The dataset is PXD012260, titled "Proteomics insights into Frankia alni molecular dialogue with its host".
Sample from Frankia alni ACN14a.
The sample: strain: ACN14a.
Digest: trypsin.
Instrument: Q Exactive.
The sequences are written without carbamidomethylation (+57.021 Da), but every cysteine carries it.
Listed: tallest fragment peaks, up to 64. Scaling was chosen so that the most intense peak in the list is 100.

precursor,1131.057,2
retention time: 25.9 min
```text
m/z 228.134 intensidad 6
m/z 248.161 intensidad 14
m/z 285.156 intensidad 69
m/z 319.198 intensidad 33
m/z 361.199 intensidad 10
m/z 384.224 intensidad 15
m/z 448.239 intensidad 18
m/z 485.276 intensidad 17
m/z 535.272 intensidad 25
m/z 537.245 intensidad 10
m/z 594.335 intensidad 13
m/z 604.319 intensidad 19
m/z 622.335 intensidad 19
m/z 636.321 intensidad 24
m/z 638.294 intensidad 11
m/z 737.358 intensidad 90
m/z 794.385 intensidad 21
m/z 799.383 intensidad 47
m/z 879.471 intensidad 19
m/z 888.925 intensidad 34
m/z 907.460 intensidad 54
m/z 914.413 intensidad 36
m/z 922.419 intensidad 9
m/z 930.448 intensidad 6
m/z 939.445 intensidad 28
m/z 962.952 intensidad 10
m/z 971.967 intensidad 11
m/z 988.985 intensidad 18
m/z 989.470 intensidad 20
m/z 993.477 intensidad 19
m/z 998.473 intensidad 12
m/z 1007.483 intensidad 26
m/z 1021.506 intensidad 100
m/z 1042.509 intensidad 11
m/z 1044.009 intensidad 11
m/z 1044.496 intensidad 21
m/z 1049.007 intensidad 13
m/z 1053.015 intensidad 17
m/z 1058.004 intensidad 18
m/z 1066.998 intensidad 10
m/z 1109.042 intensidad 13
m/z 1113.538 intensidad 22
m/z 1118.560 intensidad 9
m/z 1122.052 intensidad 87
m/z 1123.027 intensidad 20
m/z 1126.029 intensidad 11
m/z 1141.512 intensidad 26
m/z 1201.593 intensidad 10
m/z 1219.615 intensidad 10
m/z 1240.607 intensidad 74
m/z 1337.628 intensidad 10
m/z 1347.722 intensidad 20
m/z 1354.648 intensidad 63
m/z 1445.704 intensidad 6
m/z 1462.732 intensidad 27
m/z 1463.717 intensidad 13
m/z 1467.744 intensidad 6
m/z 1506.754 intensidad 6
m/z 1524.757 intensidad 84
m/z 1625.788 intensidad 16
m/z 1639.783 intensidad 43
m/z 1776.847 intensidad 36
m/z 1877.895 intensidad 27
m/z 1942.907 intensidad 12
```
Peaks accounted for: 228.134 (VQ internal); 248.161 (y2); 285.156 (b3); 319.198 (y3); 384.224 (b4); 448.239 (y4); 485.276 (b5); 535.272 (y5); 594.335 (a6); 604.319 (b6-H2O); 622.335 (b6); 636.321 (y6); 737.358 (b7); 794.385 (b8); 799.383 (y7); 879.471 (a9); 888.925 (y16 2+); 907.460 (b9); 914.413 (y8); 930.448 (y17-H2O 2+); 939.445 (y17 2+); 962.952 (b18-H2O 2+); 971.967 (b18 2+); 988.985 (y18 2+); 998.473 (b19-H2O 2+); 1007.483 (b19 2+); 1021.506 (b10); 1042.509 (y9); 1044.009 (y19-H2O 2+); 1044.496 (y19-NH3 2+); 1049.007 (b20-H2O 2+); 1053.015 (y19 2+); 1058.004 (b20 2+); 1118.560 (b11); 1122.052 (prec-H2O 2+); 1201.593 (b12-H2O); 1219.615 (b12); 1240.607 (y11); 1337.628 (y12-NH3); 1354.648 (y12); 1445.704 (b14-NH3); 1462.732 (b14); 1467.744 (y13); 1506.754 (y14-H2O); 1524.757 (y14); 1625.788 (b15); 1639.783 (y15); 1776.847 (y16); 1877.895 (y17); 1942.907 (b18)
Rank 1: GVQVTHDGINPTKDYTSEATK
Posterior probability: 0.99
Formula: C96H153N27O36
Theoretical neutral mass: 2260.0972 Da
Explained intensity: 87%
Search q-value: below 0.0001
Observed mass: 2260.099 Da
Order not shown by the fragments: G1-V2